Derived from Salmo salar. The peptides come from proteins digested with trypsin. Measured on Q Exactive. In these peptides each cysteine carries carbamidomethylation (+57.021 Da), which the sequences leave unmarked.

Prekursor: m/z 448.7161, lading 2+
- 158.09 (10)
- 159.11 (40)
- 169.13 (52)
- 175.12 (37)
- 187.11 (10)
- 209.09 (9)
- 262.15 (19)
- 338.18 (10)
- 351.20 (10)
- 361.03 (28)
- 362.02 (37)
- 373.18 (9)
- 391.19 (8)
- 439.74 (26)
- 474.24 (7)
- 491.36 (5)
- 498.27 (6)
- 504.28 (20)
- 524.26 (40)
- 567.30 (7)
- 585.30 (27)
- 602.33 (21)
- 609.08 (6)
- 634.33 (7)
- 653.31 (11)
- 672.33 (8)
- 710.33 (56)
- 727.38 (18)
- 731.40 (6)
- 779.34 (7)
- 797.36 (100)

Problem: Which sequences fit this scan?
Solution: VSGEWYR (99%)

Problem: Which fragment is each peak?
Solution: 175.12 [y_1+], 338.18 [y_2+], 524.26 [y_3+], 653.31 [y_4+], 710.33 [y_5+], 797.36 [y_6+], 187.11 [b_2+], 158.09 [y_1-NH3+], 779.34 [y_6-H2O+], 159.11 [a_2+]

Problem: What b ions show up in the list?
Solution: b2.

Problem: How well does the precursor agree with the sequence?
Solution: m/z (calc) = 448.7167; error = -1.3 ppm.

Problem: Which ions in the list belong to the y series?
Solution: y1, y2, y3, y4, y5 and y6.